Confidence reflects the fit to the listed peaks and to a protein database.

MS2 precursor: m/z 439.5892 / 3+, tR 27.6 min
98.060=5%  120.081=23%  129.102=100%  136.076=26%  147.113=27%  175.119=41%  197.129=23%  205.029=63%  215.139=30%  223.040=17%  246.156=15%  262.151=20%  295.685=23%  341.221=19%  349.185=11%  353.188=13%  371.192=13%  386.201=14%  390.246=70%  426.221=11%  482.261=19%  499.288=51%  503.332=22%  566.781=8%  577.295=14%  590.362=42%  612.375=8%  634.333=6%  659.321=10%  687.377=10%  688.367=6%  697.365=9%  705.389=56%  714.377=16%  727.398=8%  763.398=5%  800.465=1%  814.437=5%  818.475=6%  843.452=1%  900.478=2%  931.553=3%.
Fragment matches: 147.113 [y1], 390.246 [y3], 503.332 [y4], 590.362 [y5], 295.685 [y5 2+], 705.389 [y6], 818.475 [y7], 931.553 [y8], 386.201 [b3], 499.288 [b4], 612.375 [b5], 727.398 [b6], 814.437 [b7], 129.102 [y1-H2O], 687.377 [y6-H2O], 688.367 [y6-NH3], 800.465 [y7-H2O], 120.081 [b2-H2O 2+], 482.261 [b4-NH3], 371.192 [internal-QEL]
Candidates:
  KQELIDSISRK | 99%
Modified residues: none; Calculated mass: 1315.7460 Da; Explained intensity: 58%; Backbone bonds with an ion: 7 of 10; From protein: Protein Shroom2 (Shroom2, A2ALU4); Protein positions: 1302-1312; Taxon: Mus musculus; Order not fixed by the main ion series: K1-E3, S9-R10

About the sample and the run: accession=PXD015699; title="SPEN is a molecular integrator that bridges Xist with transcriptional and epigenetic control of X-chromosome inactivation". Sample from Mus musculus. The sample: material: nuclear extract; extract: GFP-trap immunoprecipitate. Proteins were cut into peptides with trypsin. How were the spectra acquired? On Q Exactive HF-X, using HCD.